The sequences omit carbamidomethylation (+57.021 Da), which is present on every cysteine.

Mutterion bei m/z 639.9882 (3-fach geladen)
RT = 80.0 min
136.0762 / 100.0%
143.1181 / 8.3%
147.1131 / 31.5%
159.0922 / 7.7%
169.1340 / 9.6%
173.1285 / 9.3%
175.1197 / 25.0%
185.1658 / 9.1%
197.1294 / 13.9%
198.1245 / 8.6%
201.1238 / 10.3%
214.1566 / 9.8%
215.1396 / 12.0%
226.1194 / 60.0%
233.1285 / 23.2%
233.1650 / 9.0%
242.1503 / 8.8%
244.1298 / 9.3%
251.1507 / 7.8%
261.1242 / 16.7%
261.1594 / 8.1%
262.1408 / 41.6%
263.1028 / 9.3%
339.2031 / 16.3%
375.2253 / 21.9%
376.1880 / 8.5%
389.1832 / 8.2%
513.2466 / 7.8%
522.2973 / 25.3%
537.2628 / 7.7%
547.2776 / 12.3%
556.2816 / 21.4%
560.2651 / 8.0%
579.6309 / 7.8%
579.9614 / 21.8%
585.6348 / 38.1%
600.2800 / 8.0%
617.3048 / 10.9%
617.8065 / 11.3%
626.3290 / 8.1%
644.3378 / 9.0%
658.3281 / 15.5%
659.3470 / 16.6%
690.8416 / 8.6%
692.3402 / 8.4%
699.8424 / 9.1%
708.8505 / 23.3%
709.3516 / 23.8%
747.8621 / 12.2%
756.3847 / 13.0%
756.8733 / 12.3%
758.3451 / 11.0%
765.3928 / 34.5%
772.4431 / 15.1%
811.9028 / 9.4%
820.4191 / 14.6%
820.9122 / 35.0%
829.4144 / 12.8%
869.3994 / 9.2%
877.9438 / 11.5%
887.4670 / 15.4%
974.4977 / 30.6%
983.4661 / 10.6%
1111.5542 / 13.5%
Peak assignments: 147.1131 y1 +K, 262.1408 y2 +D, 375.2253 y3 +L, 522.2973 y4 +F, 659.3470 y5 +H, 772.4431 y6 +L, 887.4670 y7 +D, 974.4977 y8 +S, 1111.5542 y9 +H, 556.2816 y9^2, 658.3281 y11^2 +GF, 708.8505 y12^2 +T, 765.3928 y13^2 +L, 877.9438 y15^2 +PQ, 585.6348 y15^3, 261.1242 b2 +YP, 389.1832 b3 +Q, 244.1298 y2-H2O, 547.2776 y9-H2O^2, 699.8424 y12-H2O^2, 756.3847 y13-H2O^2, 756.8733 y13-NH3^2, 820.4191 y14-H2O^2, 820.9122 y14-NH3^2, 233.1285 a2, 197.1294 internal LT-H2O, 198.1245 internal PQ-CO, 214.1566 internal QL-CO, 215.1396 internal LT, 226.1194 internal PQ, 233.1650 internal FL-CO, 242.1503 internal QL, 251.1507 internal LH, 261.1594 internal FL, 339.2031 internal PQL, 376.1880 internal FLD, 513.2466 internal DLHF, 644.3378 internal PQLTGF, 136.0762 Y immonium, 709.3516 y12^2+i
Ranking:
- YPQLTGFHSDLHFLDK (0.99)
Mods: none; Calculated monoisotopic mass: 1916.9421 Da; Intensity explained: 76%; Bonds covered: 14 of 15; Residues the ladder does not order: G6-F7

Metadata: Sample source (organism): Homo sapiens. Sample conditions: time: 7 h; method: label-free. Enzyme used for proteolysis: trypsin. Fragmented using HCD.